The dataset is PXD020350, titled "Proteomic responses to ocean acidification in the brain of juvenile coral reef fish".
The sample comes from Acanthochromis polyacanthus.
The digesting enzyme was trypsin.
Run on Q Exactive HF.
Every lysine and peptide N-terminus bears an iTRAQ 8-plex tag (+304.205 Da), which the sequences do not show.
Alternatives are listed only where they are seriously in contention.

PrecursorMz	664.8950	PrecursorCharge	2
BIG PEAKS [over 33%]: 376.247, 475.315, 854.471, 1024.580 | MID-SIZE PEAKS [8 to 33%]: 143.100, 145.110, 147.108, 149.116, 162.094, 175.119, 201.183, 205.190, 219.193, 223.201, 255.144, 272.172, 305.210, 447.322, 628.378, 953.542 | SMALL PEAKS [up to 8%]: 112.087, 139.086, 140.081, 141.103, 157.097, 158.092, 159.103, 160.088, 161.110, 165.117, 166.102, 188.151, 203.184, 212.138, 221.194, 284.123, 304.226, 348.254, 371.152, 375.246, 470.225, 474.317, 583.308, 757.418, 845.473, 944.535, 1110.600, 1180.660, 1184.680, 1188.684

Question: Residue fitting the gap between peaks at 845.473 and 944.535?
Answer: The gap amounts to 99.062; the matching residue is valine (V) at residue mass 99.068.

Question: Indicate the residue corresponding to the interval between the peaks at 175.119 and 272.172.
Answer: The residue matching the gap of 97.053 is proline (P), residue mass 97.053.

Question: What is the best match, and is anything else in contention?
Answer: AVPEGSVIPR
Reliability: almost certain
Not ruled out: none in contention

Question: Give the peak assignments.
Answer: 175.12: y1, 272.17: y2, 628.38: y6, 757.42: y7, 854.47: y8, 953.54: y9, 376.25: b1, 475.32: b2, 845.47: b6, 944.54: b7, 158.09: y1-NH3, 255.14: y2-NH3, 348.25: a1, 447.32: a2, 284.12: internal-PEG, 470.23: internal-PEGSV, 583.31: internal-PEGSVI, 112.09: imm(R-NH3), 305.21: whole tag

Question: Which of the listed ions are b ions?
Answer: b1, b2, b6 and b7.

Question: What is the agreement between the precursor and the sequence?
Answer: Using the theoretical m/z of 664.8956, one obtains an error of -0.9 ppm.

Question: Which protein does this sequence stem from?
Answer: Nicotinamide phosphoribosyltransferase (A0A3Q1G4Q1), residues 117 to 126.

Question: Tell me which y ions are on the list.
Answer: y1, y2, y6, y7, y8 and y9.